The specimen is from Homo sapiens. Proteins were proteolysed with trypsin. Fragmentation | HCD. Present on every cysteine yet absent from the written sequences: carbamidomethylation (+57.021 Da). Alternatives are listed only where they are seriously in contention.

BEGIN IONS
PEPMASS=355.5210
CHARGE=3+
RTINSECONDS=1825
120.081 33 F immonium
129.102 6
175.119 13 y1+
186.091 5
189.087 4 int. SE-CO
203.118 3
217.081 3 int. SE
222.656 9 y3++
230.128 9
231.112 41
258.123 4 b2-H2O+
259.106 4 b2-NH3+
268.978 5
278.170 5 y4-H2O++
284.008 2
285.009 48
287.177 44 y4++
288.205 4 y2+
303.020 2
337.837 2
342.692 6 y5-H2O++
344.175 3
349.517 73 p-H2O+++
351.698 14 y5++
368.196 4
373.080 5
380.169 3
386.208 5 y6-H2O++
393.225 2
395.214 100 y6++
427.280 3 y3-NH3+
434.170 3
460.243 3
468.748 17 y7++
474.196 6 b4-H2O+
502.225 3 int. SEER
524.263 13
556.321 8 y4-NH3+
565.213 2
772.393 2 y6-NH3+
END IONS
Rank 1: QFSEERIR - 99%
Chemical formula: C45H73N15O15 | Calculated monoisotopic mass: 1063.5411 Da | Precursor mass error: +0.1 ppm | Matched intensity: 69% | Cleavages seen: 7 of 7 | Species: Homo sapiens | Precursor neutral mass: 1063.541 Da | Order not shown by the fragments: none